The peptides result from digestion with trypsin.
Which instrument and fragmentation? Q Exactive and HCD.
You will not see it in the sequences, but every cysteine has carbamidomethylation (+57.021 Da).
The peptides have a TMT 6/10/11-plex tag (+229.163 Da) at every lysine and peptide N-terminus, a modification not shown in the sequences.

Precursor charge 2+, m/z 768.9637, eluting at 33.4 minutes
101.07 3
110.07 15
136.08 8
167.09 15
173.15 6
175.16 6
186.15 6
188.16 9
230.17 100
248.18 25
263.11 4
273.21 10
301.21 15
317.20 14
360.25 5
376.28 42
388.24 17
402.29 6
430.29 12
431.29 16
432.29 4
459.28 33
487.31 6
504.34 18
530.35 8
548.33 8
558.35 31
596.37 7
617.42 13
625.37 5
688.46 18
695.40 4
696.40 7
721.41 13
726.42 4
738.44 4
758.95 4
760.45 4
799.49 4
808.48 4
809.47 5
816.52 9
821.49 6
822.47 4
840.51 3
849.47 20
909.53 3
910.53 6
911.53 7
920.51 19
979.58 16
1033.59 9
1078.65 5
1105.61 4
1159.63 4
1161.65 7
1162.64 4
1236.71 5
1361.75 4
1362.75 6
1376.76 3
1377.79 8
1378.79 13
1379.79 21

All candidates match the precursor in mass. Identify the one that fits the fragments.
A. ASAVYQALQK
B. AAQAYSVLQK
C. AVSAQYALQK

Select A (ASAVYQALQK). Match counts for b and y ions: 16 for A, 8 for B and 13 for C.

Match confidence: 99%
Fragment ions:
230.17	tag ion
376.28	y1
459.28	b3
558.35	b4
849.47	b6
920.51	b7
504.34	y2
688.46	y4
388.24	b2
979.58	y6
431.29	a3
301.21	b1
617.42	y3
721.41	b5
273.21	a1
816.52	y5
1033.59	b8
530.35	a4
136.08	Imm-Y
1161.65	b9
487.31	y2-NH3
1078.65	y7
360.25	a2
760.45	precursor-NH3++
799.49	y5-NH3
101.07	Imm-Q